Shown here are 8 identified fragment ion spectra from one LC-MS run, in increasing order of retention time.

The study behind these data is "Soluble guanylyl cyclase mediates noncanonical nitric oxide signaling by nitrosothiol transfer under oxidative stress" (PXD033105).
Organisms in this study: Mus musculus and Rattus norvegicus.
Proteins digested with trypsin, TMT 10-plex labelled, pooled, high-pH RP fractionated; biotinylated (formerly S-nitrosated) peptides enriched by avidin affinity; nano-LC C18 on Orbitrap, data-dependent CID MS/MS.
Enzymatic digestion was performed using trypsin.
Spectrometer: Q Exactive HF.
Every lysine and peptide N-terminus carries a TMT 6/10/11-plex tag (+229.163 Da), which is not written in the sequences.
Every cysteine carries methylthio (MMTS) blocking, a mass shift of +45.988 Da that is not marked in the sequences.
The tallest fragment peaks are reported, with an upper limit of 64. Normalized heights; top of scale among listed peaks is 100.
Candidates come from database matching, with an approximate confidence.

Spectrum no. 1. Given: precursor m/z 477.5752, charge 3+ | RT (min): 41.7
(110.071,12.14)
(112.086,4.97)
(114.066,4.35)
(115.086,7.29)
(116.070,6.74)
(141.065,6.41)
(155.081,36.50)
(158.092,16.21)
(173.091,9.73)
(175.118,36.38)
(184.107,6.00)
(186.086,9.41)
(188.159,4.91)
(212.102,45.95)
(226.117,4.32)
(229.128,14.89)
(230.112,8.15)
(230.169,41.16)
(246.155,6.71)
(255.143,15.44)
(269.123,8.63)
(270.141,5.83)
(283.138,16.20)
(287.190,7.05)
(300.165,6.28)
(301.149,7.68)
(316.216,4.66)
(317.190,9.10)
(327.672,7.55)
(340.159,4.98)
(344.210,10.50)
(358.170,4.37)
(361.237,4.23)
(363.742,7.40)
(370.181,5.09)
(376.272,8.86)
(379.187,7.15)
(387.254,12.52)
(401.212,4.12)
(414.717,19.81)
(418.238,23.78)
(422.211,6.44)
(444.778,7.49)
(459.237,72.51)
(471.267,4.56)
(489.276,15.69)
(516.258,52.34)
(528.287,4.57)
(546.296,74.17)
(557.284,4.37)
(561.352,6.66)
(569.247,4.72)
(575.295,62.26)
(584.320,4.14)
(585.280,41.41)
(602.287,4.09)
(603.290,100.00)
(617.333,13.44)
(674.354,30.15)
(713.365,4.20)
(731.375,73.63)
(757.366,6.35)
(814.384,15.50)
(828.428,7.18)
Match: GGDGSPGGAGATAAR
ID confidence: 99%
Monoisotopic mass: 1429.7113 Da
Fragment ions: 112.086 (imm R-17), 155.081 (int PG), 158.092 (y1-17), 173.091 (int AT), 175.118 (y1), 186.086 (int GGA), 212.102 (int PGG), 229.128 (y2-17), 230.112 (int GAT), 230.169 (cleaved tag), 246.155 (y2), 283.138 (int PGGA), 287.190 (b1), 300.165 (y3-17), 301.149 (int AGAT), 316.216 (a2), 317.190 (y3), 340.159 (int PGGAG), 344.210 (b2), 401.212 (y4-17), 414.717 (y10^2), 418.238 (y4), 459.237 (b3), 471.267 (y5-18), 489.276 (y5), 516.258 (b4), 528.287 (y6-18), 546.296 (y6), 575.295 (a5), 585.280 (b5-18), 603.290 (b5), 617.333 (y7), 674.354 (y8), 713.365 (y9-18), 731.375 (y9), 757.366 (b7), 814.384 (b8), 828.428 (y10)

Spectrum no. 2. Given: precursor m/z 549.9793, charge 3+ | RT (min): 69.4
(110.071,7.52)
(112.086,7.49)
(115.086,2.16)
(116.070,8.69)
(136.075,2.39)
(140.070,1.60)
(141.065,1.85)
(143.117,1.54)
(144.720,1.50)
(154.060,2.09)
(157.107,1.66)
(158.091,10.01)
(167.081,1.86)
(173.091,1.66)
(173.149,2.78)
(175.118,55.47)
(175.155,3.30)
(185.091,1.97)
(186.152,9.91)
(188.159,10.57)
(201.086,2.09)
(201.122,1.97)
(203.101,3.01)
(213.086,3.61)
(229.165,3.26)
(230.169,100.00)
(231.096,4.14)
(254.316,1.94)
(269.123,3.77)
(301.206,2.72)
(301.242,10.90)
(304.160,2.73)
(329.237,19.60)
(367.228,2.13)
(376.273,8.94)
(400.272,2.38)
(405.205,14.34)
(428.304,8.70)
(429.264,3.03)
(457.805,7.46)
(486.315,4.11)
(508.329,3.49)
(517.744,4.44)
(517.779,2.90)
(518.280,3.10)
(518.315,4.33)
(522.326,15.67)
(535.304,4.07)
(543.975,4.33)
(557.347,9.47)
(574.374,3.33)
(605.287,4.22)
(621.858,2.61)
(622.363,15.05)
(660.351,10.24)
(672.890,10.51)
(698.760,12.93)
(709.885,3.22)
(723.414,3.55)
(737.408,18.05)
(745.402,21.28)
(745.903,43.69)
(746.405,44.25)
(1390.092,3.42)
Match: VVEKEAETER
ID confidence: 99%
Monoisotopic mass: 1646.9245 Da
Fragment ions: 112.086 (imm R-17), 157.107 (y1-18), 158.091 (y1-17), 175.118 (y1), 230.169 (cleaved tag), 301.242 (a1), 304.160 (y2), 329.237 (b1), 405.205 (y3), 428.304 (b2), 457.805 (b4^2), 522.326 (b5^2), 543.975 (precursor-18^3), 557.347 (b3), 605.287 (y5), 622.363 (b7^2), 660.351 (y9^2), 672.890 (b8^2), 737.408 (b9^2)

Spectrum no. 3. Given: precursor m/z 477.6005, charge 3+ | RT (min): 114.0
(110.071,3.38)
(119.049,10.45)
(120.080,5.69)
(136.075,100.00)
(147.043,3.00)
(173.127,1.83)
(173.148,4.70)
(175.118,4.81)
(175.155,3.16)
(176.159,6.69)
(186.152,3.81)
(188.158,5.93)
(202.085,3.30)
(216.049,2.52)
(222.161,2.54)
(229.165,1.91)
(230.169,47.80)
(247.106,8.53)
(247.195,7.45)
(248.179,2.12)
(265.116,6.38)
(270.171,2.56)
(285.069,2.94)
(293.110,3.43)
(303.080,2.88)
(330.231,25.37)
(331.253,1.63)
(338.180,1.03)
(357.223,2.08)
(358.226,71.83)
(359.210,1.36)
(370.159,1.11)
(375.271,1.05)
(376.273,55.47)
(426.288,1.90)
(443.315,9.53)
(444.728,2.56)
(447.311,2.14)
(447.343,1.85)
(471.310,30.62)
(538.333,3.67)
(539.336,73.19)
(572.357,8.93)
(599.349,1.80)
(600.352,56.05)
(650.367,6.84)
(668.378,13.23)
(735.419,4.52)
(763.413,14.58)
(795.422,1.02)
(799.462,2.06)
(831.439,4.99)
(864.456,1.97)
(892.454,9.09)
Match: QIEYEYK
ID confidence: 99%
Monoisotopic mass: 1429.7859 Da
Fragment ions: 136.075 (imm Y), 230.169 (cleaved tag), 265.116 (int EY-28), 270.171 (y2^2), 293.110 (int EY), 330.231 (a1), 358.226 (b1), 376.273 (y1), 443.315 (a2), 471.310 (b2), 539.336 (y2), 572.357 (a3), 600.352 (b3), 650.367 (y3-18), 668.378 (y3), 735.419 (a4), 763.413 (b4), 831.439 (y4), 864.456 (a5), 892.454 (b5)

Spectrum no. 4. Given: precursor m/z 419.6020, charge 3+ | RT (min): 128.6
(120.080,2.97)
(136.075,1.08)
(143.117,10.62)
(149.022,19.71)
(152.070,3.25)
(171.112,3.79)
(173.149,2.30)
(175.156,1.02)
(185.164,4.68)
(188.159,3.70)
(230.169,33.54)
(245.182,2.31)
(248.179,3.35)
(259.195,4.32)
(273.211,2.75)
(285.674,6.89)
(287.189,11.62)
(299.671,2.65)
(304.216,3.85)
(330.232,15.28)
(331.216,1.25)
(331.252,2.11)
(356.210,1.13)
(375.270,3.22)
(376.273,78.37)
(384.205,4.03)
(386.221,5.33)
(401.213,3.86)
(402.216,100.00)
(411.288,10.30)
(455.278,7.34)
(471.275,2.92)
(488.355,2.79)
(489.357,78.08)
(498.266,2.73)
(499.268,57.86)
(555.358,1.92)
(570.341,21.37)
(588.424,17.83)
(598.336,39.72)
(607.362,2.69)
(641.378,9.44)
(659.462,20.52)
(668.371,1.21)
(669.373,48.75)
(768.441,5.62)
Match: GDPVAVLK
ID confidence: 99%
Monoisotopic mass: 1255.7906 Da
Species: Rattus norvegicus
Fragment ions: 143.117 (int VA-28), 171.112 (int VA), 230.169 (cleaved tag), 245.182 (y2^2), 259.195 (a1), 287.189 (b1), 330.232 (y4^2), 376.273 (y1), 384.205 (b2-18), 402.216 (b2), 471.275 (a3), 489.357 (y2), 499.268 (b3), 570.341 (a4), 588.424 (y3), 598.336 (b4), 641.378 (a5), 659.462 (y4), 669.373 (b5), 768.441 (b6)

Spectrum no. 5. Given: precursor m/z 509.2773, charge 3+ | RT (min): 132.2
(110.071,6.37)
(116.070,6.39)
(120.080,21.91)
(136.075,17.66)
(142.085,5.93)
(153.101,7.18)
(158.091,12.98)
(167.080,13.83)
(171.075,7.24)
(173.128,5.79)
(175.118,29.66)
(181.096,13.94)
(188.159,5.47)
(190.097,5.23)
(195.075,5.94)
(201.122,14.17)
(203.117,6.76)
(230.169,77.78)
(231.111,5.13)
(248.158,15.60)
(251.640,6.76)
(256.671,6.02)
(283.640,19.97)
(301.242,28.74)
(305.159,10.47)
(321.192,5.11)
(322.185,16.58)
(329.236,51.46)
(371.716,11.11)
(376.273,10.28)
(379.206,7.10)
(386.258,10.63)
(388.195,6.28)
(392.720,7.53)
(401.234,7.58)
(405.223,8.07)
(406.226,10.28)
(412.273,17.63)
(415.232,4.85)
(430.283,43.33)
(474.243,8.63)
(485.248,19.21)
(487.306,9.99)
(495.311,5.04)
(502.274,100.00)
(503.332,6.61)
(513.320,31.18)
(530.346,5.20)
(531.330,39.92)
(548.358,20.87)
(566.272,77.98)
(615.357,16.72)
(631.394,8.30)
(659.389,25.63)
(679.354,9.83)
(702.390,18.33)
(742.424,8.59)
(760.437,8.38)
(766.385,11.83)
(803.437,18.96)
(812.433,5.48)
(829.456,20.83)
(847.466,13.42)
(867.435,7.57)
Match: VTTQTSLPM(+15.99)FR
ID confidence: 99%
Monoisotopic mass: 1524.8173 Da
Fragment ions: 120.080 (imm F), 158.091 (y1-17), 173.128 (int SL-28), 175.118 (y1), 201.122 (int SL), 230.169 (cleaved tag), 251.640 (y4-64^2), 283.640 (y4^2), 301.242 (a1), 305.159 (y2-17), 322.185 (y2), 329.236 (b1), 405.223 (y3-64), 412.273 (b2-18), 430.283 (b2), 502.274 (y4-64), 503.332 (a3), 513.320 (b3-18), 531.330 (b3), 566.272 (y4), 615.357 (y5-64), 631.394 (a4), 659.389 (b4), 679.354 (y5), 702.390 (y6-64), 742.424 (b5-18), 760.437 (b5), 766.385 (y6), 803.437 (y7-64), 829.456 (b6-18), 847.466 (b6), 867.435 (y7)

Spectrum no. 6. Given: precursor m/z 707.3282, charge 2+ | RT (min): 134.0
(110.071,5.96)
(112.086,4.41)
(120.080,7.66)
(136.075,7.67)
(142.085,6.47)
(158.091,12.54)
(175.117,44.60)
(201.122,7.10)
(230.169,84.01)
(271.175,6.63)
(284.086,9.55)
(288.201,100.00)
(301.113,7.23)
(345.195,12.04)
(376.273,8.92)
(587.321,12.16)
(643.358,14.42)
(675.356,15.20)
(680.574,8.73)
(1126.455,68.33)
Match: DLETSCSDIR
ID confidence: 90%
Monoisotopic mass: 1412.6479 Da
Fragment ions: 112.086 (imm R-17), 158.091 (y1-17), 175.117 (y1), 230.169 (cleaved tag), 271.175 (y2-17), 288.201 (y2), 345.195 (b1), 587.321 (b3), 1126.455 (b8)

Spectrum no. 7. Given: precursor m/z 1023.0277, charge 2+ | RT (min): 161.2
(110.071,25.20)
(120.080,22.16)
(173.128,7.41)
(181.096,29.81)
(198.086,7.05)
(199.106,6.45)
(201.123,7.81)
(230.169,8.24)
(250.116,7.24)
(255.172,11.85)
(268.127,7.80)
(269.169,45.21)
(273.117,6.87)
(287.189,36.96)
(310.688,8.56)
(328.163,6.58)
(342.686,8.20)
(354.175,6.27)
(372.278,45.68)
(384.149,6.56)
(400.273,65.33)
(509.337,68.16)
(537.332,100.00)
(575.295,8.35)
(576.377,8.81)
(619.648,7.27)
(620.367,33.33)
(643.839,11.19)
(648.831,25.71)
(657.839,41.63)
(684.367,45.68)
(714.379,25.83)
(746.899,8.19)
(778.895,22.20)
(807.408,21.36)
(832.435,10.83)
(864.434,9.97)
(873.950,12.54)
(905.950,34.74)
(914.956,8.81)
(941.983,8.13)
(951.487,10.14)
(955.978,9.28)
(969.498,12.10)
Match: GLHM(+15.99)PTSPTFLEGNTVV
ID confidence: 99%
Monoisotopic mass: 2044.0502 Da
Species: Rattus norvegicus
Fragment ions: 110.071 (imm H), 120.080 (imm F), 173.128 (int TV-28), 181.096 (int PT-18), 199.106 (int PT), 201.123 (int TV), 230.169 (cleaved tag), 273.117 (int GNT), 287.189 (b1), 372.278 (a2), 400.273 (b2), 509.337 (a3), 537.332 (b3), 575.295 (b9-18^2), 620.367 (b4-64), 648.831 (b10-18^2), 657.839 (b10^2), 684.367 (b4), 714.379 (b11^2), 778.895 (b12^2), 807.408 (b13^2), 864.434 (b14^2), 905.950 (b15-18^2), 914.956 (b15^2), 951.487 (b7-18), 955.978 (b16-17^2), 969.498 (b7)

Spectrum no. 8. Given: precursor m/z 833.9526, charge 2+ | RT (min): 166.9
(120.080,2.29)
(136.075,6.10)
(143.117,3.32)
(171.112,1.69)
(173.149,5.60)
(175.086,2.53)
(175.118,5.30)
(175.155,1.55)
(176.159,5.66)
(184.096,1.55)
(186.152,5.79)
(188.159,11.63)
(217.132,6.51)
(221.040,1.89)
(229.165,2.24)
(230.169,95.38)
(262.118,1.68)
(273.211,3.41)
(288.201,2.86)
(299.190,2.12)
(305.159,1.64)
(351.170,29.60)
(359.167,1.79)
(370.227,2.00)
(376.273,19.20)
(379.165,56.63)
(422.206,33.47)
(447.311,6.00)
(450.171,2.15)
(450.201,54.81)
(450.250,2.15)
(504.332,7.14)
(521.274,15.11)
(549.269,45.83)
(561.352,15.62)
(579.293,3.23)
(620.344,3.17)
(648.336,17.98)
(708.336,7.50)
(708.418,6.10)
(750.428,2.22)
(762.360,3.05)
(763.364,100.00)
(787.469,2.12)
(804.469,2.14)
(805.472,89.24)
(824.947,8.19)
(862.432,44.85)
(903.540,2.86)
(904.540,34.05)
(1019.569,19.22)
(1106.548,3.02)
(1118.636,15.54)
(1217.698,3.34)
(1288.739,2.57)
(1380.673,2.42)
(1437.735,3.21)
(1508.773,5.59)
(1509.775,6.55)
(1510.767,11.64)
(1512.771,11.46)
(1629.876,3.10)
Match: CAVVDVPFGGAK
ID confidence: 99%
Monoisotopic mass: 1665.8988 Da
Fragment ions: 120.080 (imm F), 143.117 (int AV-28), 171.112 (int AV), 230.169 (cleaved tag), 262.118 (int FGG), 351.170 (a1), 359.167 (int PFGG), 376.273 (y1), 379.165 (b1), 422.206 (a2), 447.311 (y2), 450.201 (b2), 504.332 (y3), 521.274 (a3), 549.269 (b3), 561.352 (y4), 620.344 (a4), 648.336 (b4), 708.418 (y5), 763.364 (b5), 805.472 (y6), 824.947 (precursor-18^2), 862.432 (b6), 904.540 (y7), 1019.569 (y8), 1106.548 (b8), 1118.636 (y9), 1217.698 (y10), 1288.739 (y11)